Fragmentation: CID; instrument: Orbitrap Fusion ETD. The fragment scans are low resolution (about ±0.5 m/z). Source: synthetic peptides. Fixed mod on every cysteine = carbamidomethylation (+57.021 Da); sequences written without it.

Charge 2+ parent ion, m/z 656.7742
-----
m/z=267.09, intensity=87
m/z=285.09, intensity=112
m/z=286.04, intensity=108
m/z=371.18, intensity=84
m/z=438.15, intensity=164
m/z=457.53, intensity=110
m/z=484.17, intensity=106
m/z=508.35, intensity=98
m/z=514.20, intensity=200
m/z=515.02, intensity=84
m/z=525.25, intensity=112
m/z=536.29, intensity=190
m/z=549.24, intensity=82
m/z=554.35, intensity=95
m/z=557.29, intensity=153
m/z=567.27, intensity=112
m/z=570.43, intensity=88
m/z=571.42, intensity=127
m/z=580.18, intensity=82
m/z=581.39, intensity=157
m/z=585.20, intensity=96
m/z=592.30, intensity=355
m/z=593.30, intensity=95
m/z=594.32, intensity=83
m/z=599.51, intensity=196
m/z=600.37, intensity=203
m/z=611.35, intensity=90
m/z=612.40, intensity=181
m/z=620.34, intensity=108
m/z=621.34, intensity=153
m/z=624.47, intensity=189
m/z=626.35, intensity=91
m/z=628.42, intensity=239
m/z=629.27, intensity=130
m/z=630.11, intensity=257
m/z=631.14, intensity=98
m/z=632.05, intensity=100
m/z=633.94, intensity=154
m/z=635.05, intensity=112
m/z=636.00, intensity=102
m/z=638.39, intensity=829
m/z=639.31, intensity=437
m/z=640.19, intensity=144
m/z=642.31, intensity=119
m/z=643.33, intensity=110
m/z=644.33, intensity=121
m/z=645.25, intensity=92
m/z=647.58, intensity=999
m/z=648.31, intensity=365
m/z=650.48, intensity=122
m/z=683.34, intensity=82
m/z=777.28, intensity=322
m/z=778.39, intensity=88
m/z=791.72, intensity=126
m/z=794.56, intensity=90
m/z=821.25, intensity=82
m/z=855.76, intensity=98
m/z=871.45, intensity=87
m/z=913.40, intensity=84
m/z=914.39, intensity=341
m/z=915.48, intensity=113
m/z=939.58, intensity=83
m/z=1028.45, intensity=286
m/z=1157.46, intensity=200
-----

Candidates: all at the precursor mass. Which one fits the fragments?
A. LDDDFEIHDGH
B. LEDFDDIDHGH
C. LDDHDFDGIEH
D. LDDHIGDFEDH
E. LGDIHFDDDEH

Option E. Matched ions (b and y): 2 for A, 3 for B, 8 for C, 5 for D and 15 for E.

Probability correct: 99%
Labelled peaks:
267.09 y2-H2O
285.09 y2
371.18 a4
514.20 y8++
536.29 b5
600.37 y10++
630.11 y5
631.14 y5 13C
647.58 precursor-H2O++
683.34 b6
777.28 y6
778.39 y6 13C
913.40 b8
914.39 y7
915.48 y7 13C
1028.45 b9
1157.46 b10